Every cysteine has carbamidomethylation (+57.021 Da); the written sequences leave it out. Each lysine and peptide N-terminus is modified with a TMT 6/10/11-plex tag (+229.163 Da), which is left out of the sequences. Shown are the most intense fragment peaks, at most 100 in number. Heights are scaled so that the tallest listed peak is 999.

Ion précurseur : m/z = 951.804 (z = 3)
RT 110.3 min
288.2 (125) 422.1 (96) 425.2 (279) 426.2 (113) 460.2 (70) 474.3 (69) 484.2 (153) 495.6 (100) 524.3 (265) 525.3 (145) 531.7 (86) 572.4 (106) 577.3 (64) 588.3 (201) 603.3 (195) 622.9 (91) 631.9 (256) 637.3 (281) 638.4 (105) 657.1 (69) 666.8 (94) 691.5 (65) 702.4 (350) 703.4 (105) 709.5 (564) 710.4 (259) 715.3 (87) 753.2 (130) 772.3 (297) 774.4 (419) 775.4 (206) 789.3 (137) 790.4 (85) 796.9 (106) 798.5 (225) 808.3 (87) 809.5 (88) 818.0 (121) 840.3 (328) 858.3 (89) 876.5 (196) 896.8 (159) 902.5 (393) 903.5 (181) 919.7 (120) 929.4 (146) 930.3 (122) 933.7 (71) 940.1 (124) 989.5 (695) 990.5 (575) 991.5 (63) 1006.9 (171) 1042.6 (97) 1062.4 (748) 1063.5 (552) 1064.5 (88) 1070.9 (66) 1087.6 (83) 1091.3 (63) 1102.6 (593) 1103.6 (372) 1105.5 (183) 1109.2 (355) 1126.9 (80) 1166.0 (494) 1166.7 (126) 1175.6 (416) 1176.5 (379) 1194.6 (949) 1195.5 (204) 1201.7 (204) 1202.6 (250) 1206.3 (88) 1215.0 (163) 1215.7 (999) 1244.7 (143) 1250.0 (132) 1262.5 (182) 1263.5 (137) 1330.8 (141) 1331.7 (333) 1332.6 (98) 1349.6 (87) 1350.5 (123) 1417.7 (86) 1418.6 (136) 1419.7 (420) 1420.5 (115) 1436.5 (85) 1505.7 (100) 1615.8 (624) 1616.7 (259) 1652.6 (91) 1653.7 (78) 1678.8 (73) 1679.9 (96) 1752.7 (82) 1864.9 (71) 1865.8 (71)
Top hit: DEEVSSADISSSSEVISQHLVSYR
Assignment confidence: 0.99
Modifications: only the fixed ones; Theoretical neutral mass: 2852.3879 Da; Share of listed intensity explained: 54%; Bonds covered: 18 of 23; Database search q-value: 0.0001; Protein: Nucleoprotein TPR (TPR, P12270); Residues: 518-541; Protein's organism: Homo sapiens
Peak annotations: b8 1062.4; y8 989.5; y9 1102.6; y12^2+ 709.5; b8 iso1 1063.5; b20^2+ 1166.0; y6 774.4; b9 1175.6; y7 902.5; b9 iso1 1176.5; y9 iso1 1103.6; b19^2+ 1109.2; b4 702.4; y15^2+ 840.3; y5 637.3; y3 425.2; y4 524.3; y6 iso1 775.4; y10 1201.7; b15^2+ or b6 876.5; b3 603.3; b10 1262.5; y7 iso1 903.5; b21^2+ 1215.0; y16^2+ 896.8; b7-18 929.4; b10-18 1244.7; y11 1330.8; b5 789.3; b10 iso1 1263.5; b12-18 1418.6; y13^2+ or b13-18^2+ 753.2; b14-18^2+ 818.0; y14^2+ 796.9; y5 iso1 638.4; b4 iso1 703.4; b13-18 1505.7; b14 1652.6; b6-18 858.3; b21-18^2+ 1206.3; b11 1349.6; y12 1417.7; b5 iso1 790.4; b12 1436.5; b14 iso1 1653.7; y15 1678.8; b16 iso1 1865.8; b16 1864.9; b2 474.3

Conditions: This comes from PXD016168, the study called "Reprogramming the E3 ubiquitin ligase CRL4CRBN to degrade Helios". The origin of the sample is Homo sapiens. Sample details: run type: fraction series; strain: Jurkat; material: cells; health: T-cell acute lymphoblastic leukemia cell line; time: 4 hours; tmt channels: vehicle (DMSO) x3, ALV1 1 µM, ALV2 1 µM; fraction: 3. Cleaved with trypsin. Data were collected with CID fragmentation on Orbitrap Fusion Lumos. Low-resolution MS/MS; allow 0.5 m/z on fragment masses.